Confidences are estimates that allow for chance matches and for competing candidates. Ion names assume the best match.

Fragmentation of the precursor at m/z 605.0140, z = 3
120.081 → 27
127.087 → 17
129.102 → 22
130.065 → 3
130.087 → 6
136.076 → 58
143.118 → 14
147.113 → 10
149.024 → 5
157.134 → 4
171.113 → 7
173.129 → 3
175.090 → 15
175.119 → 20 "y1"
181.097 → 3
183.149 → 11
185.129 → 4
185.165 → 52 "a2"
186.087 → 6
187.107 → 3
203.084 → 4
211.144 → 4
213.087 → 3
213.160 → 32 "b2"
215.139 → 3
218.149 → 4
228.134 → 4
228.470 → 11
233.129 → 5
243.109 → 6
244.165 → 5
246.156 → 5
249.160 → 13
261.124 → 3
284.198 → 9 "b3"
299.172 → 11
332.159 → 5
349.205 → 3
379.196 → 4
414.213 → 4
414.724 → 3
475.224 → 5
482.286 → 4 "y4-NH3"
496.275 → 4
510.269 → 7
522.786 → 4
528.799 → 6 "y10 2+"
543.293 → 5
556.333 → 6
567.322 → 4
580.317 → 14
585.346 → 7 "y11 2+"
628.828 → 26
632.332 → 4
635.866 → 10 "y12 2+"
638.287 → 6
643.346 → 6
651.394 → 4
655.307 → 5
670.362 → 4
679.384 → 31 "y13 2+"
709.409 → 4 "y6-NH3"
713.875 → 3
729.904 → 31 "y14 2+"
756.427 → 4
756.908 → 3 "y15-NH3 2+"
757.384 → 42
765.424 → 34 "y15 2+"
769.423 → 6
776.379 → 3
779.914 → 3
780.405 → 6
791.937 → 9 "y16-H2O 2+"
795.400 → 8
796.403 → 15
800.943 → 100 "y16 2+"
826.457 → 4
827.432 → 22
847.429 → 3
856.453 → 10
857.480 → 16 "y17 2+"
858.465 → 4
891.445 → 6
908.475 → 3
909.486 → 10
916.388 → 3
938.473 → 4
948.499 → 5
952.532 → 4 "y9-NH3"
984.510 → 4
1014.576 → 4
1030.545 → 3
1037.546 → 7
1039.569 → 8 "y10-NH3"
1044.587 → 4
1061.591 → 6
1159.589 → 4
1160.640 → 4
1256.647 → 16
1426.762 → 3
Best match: VLAATSTLSSGVNLPARR, 99%
Theoretical neutral mass: 1812.0217 Da; Precursor error: -0.9 ppm; Explained intensity: 37%; Backbone bonds with an ion: 9 of 17; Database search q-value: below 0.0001; Neutral mass: 1812.020 Da; Stretches of unproven order: S9-R17

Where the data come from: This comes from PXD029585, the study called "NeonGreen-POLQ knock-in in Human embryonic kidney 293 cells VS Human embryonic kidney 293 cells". In terms of species, the sample is from Homo sapiens. Experimental condition: strain: HEK-293T; material: nuclear extract; extract: mNeonGreen-Trap immunoprecipitation. Proteins were subjected to digestion with trypsin. The mass spectrometer used was Orbitrap Exploris 480, with HCD as the fragmentation method.